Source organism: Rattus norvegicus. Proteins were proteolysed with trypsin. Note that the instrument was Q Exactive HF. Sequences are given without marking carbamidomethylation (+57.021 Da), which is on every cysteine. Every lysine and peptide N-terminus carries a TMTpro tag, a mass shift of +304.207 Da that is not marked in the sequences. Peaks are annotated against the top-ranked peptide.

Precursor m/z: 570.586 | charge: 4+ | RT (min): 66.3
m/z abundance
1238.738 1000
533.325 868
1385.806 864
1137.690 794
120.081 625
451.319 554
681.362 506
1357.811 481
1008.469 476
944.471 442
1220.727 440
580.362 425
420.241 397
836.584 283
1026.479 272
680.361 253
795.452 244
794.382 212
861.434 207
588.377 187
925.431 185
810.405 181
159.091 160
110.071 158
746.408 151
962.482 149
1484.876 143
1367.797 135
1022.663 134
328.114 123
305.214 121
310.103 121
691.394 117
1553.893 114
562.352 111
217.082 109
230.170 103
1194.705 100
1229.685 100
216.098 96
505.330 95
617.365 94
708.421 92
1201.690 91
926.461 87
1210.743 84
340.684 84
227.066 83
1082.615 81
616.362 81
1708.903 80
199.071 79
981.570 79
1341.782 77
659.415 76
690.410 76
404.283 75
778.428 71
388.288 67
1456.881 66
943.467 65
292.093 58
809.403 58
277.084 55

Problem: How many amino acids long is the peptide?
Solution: Peptide length = 11 residues.

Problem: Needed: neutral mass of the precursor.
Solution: 2278.315 Da, obtained as 4 × (m/z − 1.00728).

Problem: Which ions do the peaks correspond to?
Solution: 451.319 is y1+ +K; 580.362 is y2+ +E; 708.421 is y3+ +Q; 795.452 is y4+ +S; 404.283 is b1+ +V; 836.584 is b2+ +K; 1022.663 is b3+ +W; 1137.690 is b4+ +D; 1238.738 is b5+ +T; 1385.806 is b6+ +F; 1484.876 is b7+ +V; 562.352 is y2-H2O+; 690.410 is y3-H2O+; 691.394 is y3-NH3+; 778.428 is y4-NH3+; 1220.727 is b5-H2O+; 1367.797 is b6-H2O+; 1553.893 is b8-H2O+; 1210.743 is a5+; 1357.811 is a6+; 1456.881 is a7+; 199.071 is int(DT-H2O); 216.098 is int(SQ); 217.082 is int(DT); 120.081 is immonium F; 159.091 is immonium W; 305.214 is intact tag

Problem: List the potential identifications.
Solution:
1. VKWDTFVSQEK | 99%

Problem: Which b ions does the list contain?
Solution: b1, b2, b3, b4, b5, b6 and b7.

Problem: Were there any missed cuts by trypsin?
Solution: 1 missed: after K2.

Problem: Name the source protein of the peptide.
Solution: Adenylate kinase 5 (Ak5, A0A8I6GL77), residues 110 to 120.

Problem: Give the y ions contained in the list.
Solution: y1, y2, y3 and y4.